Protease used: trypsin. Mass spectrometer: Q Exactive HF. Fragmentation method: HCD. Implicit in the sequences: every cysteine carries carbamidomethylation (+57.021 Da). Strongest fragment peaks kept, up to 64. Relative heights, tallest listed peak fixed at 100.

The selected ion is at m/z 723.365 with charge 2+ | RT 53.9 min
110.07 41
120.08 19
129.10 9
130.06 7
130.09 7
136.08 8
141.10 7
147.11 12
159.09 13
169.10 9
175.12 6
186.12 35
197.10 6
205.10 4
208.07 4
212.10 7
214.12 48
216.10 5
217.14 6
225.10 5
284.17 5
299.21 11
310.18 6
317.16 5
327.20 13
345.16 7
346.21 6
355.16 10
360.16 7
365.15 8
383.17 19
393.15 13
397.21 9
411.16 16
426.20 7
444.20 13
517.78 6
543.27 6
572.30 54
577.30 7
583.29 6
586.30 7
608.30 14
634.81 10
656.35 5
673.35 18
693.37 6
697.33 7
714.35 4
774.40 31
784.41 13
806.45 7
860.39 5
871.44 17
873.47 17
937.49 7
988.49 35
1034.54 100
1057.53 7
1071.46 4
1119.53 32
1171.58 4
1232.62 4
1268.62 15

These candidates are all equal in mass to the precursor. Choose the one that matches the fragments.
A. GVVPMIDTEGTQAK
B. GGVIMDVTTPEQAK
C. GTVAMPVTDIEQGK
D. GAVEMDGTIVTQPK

GGVIMDVTTPEQAK (B).

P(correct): 0.99
Identified fragments:
y1-NH3: 130.09
y1: 147.11
a3: 186.12
b3: 214.12
a4: 299.21
b4: 327.20
y3: 346.21
int. PEQ: 355.16
int. IMD: 360.16
int. PEQA: 426.20
y5: 572.30
y11-NH3++: 608.30
y6: 673.35
y7: 774.40
y8: 873.47
y9: 988.49
y10: 1119.53
y11: 1232.62